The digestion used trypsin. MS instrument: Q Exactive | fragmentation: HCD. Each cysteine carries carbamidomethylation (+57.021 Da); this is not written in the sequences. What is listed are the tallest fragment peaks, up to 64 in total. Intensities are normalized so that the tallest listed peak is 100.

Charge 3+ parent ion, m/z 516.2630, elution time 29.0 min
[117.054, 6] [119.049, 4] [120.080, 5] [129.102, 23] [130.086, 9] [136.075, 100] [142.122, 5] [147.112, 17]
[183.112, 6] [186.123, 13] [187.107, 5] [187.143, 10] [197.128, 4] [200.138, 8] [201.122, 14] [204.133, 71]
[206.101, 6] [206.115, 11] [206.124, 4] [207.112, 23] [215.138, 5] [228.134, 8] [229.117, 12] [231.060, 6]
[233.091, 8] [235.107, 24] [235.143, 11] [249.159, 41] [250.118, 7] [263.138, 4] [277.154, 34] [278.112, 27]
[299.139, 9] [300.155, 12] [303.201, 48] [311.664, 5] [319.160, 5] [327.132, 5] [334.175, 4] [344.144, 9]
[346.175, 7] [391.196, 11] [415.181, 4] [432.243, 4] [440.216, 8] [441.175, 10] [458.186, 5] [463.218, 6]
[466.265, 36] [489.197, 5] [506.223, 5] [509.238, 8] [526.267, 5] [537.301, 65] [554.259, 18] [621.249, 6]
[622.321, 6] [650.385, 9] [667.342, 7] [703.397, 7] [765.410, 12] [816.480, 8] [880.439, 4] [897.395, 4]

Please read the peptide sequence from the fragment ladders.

The precursor appears at m/z 516.2630 with charge 3+; its neutral mass is 1545.767 Da.

y series, C-terminal residue first, counted from water plus a proton (19.018):
y1 147.112: +128.094 = K
y2 204.133: +57.021 = G
y3 303.201: +99.068 = V
y4 466.265: +163.064 = Y
y5 537.301: +71.036 = A
y6 650.385: +113.084 = L/I
y7 765.410: +115.025 = D
y8 880.439: +115.029 = D
From the final y ion to the full peptide (MH+): 666.34 = an unread stretch

In the b series, reading runs from the N-terminus and begins at a proton (1.007):
b2 277.154: +276.147 = a gap, perhaps L/I + Y
b3 440.216: +163.062 = Y
b4 554.259: +114.043 = N
b5 667.342: +113.083 = L/I
b7 897.395: +230.053 = perhaps D + D

Partial sequence: [gap 276.147]YNLDDLAYVGK. Each L may be isoleucine.

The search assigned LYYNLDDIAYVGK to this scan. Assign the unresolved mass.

The gap of 276.147 is LY, calculated 276.147.
Total: 1545.772 Da calculated, 1545.767 Da from the precursor.

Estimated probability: 99%
Peaks accounted for: y(1) 147.112; y(2) 204.133; y(3) 303.201; y(4) 466.265; y(5) 537.301; y(6) 650.385; y(7) 765.410; y(8) 880.439; b(2) 277.154; b(3) 440.216; b(4) 554.259; b(5) 667.342; b(7) 897.395; y(1)-H2O 129.102; y(1)-NH3 130.086; y(2)-H2O 186.123; y(2)-NH3 187.107; a(2) 249.159; a(4) 526.267; internal NL-CO 200.138; internal LD-CO 201.122; internal AY-CO 207.112; internal NL 228.134; internal LD 229.117; internal DD 231.060; internal AY 235.107; internal YV-CO 235.143; internal YN-CO 250.118; internal YV 263.138; internal YN 278.112; internal YY-CO 299.139; internal DIA 300.155; internal YY 327.132; internal AYV 334.175; internal LDD 344.144; internal YNL 391.196; internal DDIA 415.181; internal YYN 441.175; internal NLDD 458.186; internal DIAY 463.218; internal YNLD 506.223; imm Y 136.075